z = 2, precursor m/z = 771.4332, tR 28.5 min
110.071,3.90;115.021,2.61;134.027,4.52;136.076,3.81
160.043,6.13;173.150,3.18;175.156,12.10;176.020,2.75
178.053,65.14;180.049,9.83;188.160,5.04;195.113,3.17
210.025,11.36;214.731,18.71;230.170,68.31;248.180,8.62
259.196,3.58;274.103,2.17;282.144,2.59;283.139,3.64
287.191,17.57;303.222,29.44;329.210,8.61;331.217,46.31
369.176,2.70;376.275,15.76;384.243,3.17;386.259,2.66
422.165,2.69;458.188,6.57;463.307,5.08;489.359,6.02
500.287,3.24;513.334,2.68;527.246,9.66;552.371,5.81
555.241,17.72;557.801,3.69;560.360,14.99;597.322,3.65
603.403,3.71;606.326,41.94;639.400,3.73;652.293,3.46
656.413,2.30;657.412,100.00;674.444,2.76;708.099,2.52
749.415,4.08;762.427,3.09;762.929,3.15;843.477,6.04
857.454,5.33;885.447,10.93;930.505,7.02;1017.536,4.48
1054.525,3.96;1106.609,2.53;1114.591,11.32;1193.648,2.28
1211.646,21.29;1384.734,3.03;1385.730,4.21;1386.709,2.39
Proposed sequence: [TMT6plex]-TPPSSGEPPK[TMT6plex]S
Assignment confidence: almost certain, 99%
PTMs: a TMT 6/10/11-plex tag on the N-terminus and a TMT 6/10/11-plex tag on K10
Formula: C62[13C]8H114N14[15N]2O22
Precursor error: +1.0 ppm
Share of listed intensity explained: 61%
Backbone bonds with an ion: 8 of 10
Protein: Microtubule-associated protein tau (MAPT, P10636)
Location: 498-508
Taxon: Homo sapiens
Identified fragments: {"y2": 463.307, "y3": 560.360, "y4": 657.412, "y6": 843.477, "y7": 930.505, "y8": 1017.536, "y9": 1114.591, "y9 2+": 557.801, "y10": 1211.646, "y10 2+": 606.326, "b1": 331.217, "b7": 885.447, "y4-H2O": 639.400, "y10-H2O 2+": 597.322, "a1": 303.222, "a7": 857.454, "p-H2O 2+": 762.427, "PP internal": 195.113, "SGE internal": 274.103, "PPS internal": 282.144, "PPSS internal": 369.176, "PSSGE internal": 458.188, "PPK[TMT6plex] internal": 552.371, "PPSSGE internal": 555.241, "cleaved tag": 230.170, "p-H2O 2+ isotope": 762.929}

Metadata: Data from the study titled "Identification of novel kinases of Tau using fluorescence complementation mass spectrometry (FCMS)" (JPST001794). Sample: Homo sapiens. Conditions of this sample: treatment: in vitro phosphorylation by ZAP70. Proteins were proteolysed with trypsin.